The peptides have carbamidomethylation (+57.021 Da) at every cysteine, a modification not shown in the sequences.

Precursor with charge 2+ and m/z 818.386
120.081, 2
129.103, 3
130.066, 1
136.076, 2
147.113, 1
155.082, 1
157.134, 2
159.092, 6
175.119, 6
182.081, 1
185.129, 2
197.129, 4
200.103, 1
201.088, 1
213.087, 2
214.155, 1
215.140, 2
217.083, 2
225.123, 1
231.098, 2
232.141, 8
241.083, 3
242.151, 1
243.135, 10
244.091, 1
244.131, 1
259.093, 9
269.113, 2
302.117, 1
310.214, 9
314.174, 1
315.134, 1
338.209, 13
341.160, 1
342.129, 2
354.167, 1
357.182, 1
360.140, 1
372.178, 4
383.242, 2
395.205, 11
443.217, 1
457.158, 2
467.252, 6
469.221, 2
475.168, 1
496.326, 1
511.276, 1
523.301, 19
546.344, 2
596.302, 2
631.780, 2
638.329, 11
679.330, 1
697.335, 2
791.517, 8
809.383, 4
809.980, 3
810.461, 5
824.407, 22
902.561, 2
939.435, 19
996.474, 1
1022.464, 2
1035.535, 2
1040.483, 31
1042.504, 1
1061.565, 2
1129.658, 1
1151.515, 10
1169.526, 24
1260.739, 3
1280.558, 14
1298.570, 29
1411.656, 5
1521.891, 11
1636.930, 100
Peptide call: [-17.0265]-QLIEETDWDKYGR, very strong
PTMs: cyclisation to pyroglutamate on the N-terminus | Bond coverage: 11 of 12 | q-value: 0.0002 | Protein's organism: Streptomyces rimosus | Precursor neutral mass: 1634.757 Da | Order not fixed by the main ion series: Q1-L2
Peak identities:
- y(8), 1040.483
- y(10), 1298.570
- y(9), 1169.526
- y(6), 824.407
- y(7), 939.435
- y(4), 523.301
- y(10)-H2O, 1280.558
- b(3), 338.209
- y(3), 395.205
- y(5), 638.329
- internal-IE, 243.135
- y(9)-H2O, 1151.515
- internal-EE, 259.093
- a(3), 310.214
- y(2), 232.141
- imm. W, 159.092
- y(1), 175.119
- b(4), 467.252
- y(11), 1411.656
- a(2), 197.129
- internal-IEE, 372.178
- prec-H2O++, 809.383
- internal-EE-H2O, 241.083
- imm. Y, 136.076
- internal-ET, 231.098
- y(8)-H2O, 1022.464
- internal-EET-H2O, 342.129
- internal-IE-CO, 215.140
- internal-ET-H2O, 213.087
- internal-TD, 217.083
- internal-IEE-H2O, 354.167
- internal-EETD, 475.168
- b(2), 225.123
- internal-EET, 360.140
- internal-DW, 302.117
- internal-DK, 244.131
- b(6)-H2O, 679.330

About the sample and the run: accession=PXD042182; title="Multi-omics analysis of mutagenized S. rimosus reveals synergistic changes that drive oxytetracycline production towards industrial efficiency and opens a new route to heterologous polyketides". The sample was prepared from Streptomyces rimosus subsp. rimosus. Protease used: trypsin. The peptides were measured on Q Exactive HF. Fragment m/z values are singly charged equivalents where a charge could be assigned, and as recorded otherwise.